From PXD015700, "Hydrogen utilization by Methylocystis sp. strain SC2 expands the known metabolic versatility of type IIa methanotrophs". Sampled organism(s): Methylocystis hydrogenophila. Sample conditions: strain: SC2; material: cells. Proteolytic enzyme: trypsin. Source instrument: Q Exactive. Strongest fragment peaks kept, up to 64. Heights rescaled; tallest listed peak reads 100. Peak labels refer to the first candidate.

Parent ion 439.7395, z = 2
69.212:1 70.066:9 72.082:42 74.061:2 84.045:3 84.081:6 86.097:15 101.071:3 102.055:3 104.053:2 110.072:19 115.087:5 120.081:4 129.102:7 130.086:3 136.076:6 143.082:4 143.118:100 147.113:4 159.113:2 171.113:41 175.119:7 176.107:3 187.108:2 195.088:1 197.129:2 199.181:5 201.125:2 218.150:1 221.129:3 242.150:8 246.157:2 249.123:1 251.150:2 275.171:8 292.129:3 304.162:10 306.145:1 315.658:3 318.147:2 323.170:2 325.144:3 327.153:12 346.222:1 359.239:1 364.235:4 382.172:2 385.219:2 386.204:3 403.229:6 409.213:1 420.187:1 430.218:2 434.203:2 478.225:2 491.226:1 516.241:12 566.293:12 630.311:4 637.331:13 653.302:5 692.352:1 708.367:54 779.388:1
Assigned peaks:
147.11 → y1
218.15 → y2
275.17 → y3
403.23 → y4
566.29 → y5
637.33 → y6
708.37 → y7
171.11 → b2
242.15 → b3
129.10 → y1-H2O
130.09 → y1-NH3
201.13 → y2-NH3
385.22 → y4-H2O
386.20 → y4-NH3
143.12 → a2
115.09 → internal AA-CO
143.08 → internal AA
292.13 → internal YQ
306.15 → internal AAY
420.19 → internal AYQG
434.20 → internal AAYQ
72.08 → immonium V
84.05 → immonium Q-NH3
84.08 → immonium K-NH3
101.07 → immonium Q
136.08 → immonium Y
First choice: AVAAYQGAK 0.99
Modified residues: none
Theoretical neutral mass: 877.4658 Da
Precursor mass error: -1.5 ppm
Share of listed intensity explained: 69%
Cleavages seen: 7 of 8
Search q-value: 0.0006
Protein: Succinate--CoA ligase [ADP-forming] subunit beta (sucC, A0ABX6EIR5)
Observed mass: 877.464 Da